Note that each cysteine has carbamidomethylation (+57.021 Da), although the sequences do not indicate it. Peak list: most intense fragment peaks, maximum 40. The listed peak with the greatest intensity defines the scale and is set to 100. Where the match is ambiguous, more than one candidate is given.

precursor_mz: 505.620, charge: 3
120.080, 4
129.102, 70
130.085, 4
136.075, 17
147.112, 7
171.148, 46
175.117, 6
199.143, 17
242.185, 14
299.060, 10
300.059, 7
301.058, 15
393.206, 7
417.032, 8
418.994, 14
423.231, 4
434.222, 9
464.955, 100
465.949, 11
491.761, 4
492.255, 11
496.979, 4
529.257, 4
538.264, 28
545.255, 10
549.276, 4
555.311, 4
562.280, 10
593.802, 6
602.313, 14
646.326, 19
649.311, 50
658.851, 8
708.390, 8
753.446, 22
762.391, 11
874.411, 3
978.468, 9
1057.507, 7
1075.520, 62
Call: VVLKPSEISQGTEK
Probability: 90%
Matched intensity: 63%
Cleavages seen: 10 of 13
From protein: Aldehyde dehydrogenase family 3 member B2 (ALDH3B2, P48448)
Position in protein: 54-67
Residues whose order the peaks leave open: S6-E7, G11-E13
Peaks accounted for: 129.102 [y1-H2O], 130.085 [y1-NH3], 147.112 [y1], 171.148 [a2], 199.143 [b2], 242.185 [LK internal], 434.222 [y4], 529.257 [y10-H2O^2+], 538.264 [y10^2+], 545.255 [y5-NH3], 562.280 [y5], 593.802 [y11-NH3^2+], 602.313 [y11^2+], 649.311 [y6], 658.851 [y12^2+], 708.390 [y13^2+], 753.446 [b7], 762.391 [y7], 874.411 [y8-NH3], 978.468 [y9], 1057.507 [y10-H2O], 1075.520 [y10]

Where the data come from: Organism: Homo sapiens. Fragment ions were generated by HCD.